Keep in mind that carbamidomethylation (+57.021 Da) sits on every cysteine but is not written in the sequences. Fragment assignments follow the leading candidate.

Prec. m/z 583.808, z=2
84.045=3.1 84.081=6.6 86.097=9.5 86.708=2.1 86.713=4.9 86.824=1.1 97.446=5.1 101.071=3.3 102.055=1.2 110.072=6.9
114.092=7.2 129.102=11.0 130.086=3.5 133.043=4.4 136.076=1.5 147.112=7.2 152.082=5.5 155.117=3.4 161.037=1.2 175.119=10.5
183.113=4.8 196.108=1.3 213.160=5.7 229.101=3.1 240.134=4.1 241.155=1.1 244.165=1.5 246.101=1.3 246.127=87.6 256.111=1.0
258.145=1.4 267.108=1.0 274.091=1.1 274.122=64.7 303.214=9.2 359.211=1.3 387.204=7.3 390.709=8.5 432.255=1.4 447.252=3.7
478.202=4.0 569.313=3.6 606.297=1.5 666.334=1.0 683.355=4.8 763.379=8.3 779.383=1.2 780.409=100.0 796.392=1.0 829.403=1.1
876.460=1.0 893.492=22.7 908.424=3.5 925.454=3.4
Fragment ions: 175.119: y1 | 303.214: y2 | 432.255: y3 | 569.313: y4 | 683.355: y5 | 780.409: y6 | 390.709: y6²⁺ | 893.492: y7 | 447.252: y7²⁺ | 274.122: b2 | 387.204: b3 | 666.334: y5-NH3 | 763.379: y6-NH3 | 876.460: y7-NH3 | 256.111: b2-H2O | 133.043: a1 | 246.127: a2 | 359.211: a3 | 240.134: internal EK-H2O | 258.145: internal EK | 267.108: internal HE | 478.202: internal PNHE | 606.297: internal PNHEK | 84.045: imm(E-H2O) | 84.081: imm(K-NH3) | 86.097: imm(L/I) | 102.055: imm(E) | 110.072: imm(H)
Putative IDs:
1. CIIPNHEKR (confidence 99%)
Modifications: only the fixed ones
Chemical formula: C49H83N17O14S
Theoretical neutral mass: 1165.6026 Da
Intensity explained: 81%
Bonds covered: 7 of 8

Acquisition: The origin of the sample is Mus musculus. The sample: material: whole brain lysate immunoprecipitate; treatment: anti-Gαo IP, GDP; dose: 100 µM nucleotide; extract: gel plug in-gel tryptic digest. Cleavage enzyme: trypsin. Fragmentation: HCD; instrument: Q Exactive Plus.